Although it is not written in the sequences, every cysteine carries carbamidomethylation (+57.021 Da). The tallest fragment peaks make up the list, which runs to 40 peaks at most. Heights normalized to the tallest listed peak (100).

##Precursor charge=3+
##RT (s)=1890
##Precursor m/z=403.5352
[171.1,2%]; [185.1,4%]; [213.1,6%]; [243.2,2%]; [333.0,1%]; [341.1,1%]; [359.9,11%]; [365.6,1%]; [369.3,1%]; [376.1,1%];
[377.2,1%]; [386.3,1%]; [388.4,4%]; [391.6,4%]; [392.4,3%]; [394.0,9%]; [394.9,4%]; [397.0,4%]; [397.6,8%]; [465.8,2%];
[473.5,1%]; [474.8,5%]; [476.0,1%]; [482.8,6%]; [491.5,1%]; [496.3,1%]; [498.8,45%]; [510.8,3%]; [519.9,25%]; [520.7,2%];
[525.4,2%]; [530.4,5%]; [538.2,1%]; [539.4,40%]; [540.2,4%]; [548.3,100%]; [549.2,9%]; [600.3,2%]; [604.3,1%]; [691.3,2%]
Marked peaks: 519.9 y9^2+, 548.3 y10^2+, 474.8 b9^2+, 539.4 b10^2+, 510.8 y9-H2O^2+, 530.4 b10-H2O^2+, 359.9 b10^3+ or y10-H2O^3+, 397.6 prec-H2O^3+
Proposed peptide: IGSTLHSHDEL
Probability correct: 99%
Calculated monoisotopic mass: 1207.5833 Da; Precursor error: +0.4 ppm; Matched intensity: 60%; Cleavages seen: 4 of 10; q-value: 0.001; Protein match: UDP-glucose:glycoprotein glucosyltransferase 1 (A0A8W8IXA6); Order not shown by the fragments: S3-D9

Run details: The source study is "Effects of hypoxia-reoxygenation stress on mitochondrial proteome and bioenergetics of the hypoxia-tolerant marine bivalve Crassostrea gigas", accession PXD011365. Sample from Magallana gigas. Sample details: material: gill mitochondria; extract: phosphoprotein-enriched mitochondrial proteins. The digest was prepared with trypsin. MS/MS fragmentation: CID. MS2 resolution: low (0.5 m/z tolerance).